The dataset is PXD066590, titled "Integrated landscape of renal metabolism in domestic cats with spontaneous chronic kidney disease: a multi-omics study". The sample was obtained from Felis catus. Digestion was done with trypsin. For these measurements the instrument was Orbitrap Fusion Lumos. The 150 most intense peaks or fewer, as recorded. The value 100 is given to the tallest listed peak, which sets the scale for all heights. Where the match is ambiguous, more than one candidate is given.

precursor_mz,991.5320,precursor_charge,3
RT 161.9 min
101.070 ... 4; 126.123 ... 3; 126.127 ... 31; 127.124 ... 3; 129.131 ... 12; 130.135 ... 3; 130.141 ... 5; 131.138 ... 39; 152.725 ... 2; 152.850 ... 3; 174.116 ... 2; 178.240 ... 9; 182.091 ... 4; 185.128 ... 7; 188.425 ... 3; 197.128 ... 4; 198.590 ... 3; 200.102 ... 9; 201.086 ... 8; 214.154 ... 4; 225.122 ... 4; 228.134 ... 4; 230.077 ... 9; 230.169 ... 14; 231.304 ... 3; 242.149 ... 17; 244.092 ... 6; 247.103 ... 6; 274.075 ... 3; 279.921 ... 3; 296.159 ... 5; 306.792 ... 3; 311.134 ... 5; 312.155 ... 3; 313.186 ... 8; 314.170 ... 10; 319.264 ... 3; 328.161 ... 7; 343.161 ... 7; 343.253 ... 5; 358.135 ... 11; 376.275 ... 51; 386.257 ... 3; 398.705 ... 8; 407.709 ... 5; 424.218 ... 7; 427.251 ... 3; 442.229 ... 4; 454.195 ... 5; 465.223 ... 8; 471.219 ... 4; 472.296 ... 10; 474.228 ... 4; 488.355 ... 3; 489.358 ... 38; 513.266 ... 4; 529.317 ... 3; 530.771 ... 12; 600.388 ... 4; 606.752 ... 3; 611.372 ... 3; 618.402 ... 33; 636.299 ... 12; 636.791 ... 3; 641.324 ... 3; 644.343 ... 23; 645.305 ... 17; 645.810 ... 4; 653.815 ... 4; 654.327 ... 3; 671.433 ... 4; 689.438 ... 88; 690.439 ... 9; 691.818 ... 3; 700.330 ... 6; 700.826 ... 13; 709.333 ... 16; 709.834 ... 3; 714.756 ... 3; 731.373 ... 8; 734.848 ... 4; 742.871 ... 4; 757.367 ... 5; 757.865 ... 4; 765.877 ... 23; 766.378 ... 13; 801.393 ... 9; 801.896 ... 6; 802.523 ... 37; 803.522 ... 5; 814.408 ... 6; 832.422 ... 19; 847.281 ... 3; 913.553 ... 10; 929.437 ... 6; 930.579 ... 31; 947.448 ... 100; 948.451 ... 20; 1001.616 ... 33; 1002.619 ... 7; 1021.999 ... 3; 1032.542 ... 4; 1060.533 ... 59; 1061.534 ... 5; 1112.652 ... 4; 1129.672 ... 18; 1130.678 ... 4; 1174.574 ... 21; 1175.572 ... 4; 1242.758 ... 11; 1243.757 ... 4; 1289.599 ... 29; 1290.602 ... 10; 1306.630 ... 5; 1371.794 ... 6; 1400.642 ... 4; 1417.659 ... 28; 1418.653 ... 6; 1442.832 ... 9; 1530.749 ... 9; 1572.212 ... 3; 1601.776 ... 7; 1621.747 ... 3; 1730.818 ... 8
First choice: (tmt)-LEGDSTDLNDQIAELQAQIAELK(tmt)
Est. probability: 99%
Runners-up: n/a
PTMs: a TMT 6/10/11-plex tag on the N-terminus and a TMT 6/10/11-plex tag on K23
Elemental formula: C122[13C]8H216N30[15N]2O46
Theoretical neutral mass: 2971.5756 Da
Share of listed intensity explained: 77%
Bonds covered: 22 of 22
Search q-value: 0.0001
Source protein: Myosin-9 (MYH9, A0ABI7YXZ1)
Observed mass: 2971.574 Da
Stretches of unproven order: none
Fragment annotation: immonium Q at 101.070; reporter ion at 126.123; reporter ion at 126.127; reporter ion at 127.124; reporter ion at 129.131; reporter ion at 130.135; reporter ion at 130.141; reporter ion at 131.138; IA internal at 185.128; QA internal at 200.102; AE internal at 201.086; QI-CO internal at 214.154; LN internal at 228.134; ND internal at 230.077; tag ion at 230.169; QI internal at 242.149; DQ internal at 244.092; IAE-H2O internal at 296.159; QIA internal at 313.186; IAE internal at 314.170; QAQ internal at 328.161; DLN internal at 343.161; b1+ at 343.253; NDQ internal at 358.135; y1+ at 376.275; IAEL internal at 427.251; QIAE internal at 442.229; LNDQ internal at 471.219; b2+ at 472.296; y2+ at 489.358; b3+ at 529.317; y3-H2O+ at 600.388; y3+ at 618.402; b4+ at 644.343; y4-H2O+ at 671.433; y4+ at 689.438; y4+ 13C at 690.439; b5+ at 731.373; y5+ at 802.523; y5+ 13C at 803.522; b6-H2O+ at 814.408; b6+ at 832.422; y6-NH3+ at 913.553; b7-H2O+ at 929.437; y6+ at 930.579; b7+ at 947.448; b7+ 13C at 948.451; y7+ at 1001.616; y7+ 13C at 1002.619; a8+ at 1032.542; b8+ at 1060.533; b8+ 13C at 1061.534; y8-NH3+ at 1112.652; y8+ at 1129.672; y8+ 13C at 1130.678; b9+ at 1174.574; b9+ 13C at 1175.572; y9+ at 1242.758; y9+ 13C at 1243.757; b10+ at 1289.599; b10+ 13C at 1290.602; y10+ at 1371.794; b11-NH3+ at 1400.642; b11+ at 1417.659; b11+ 13C at 1418.653; y11+ at 1442.832; b12+ at 1530.749; b13+ at 1601.776; b14+ at 1730.818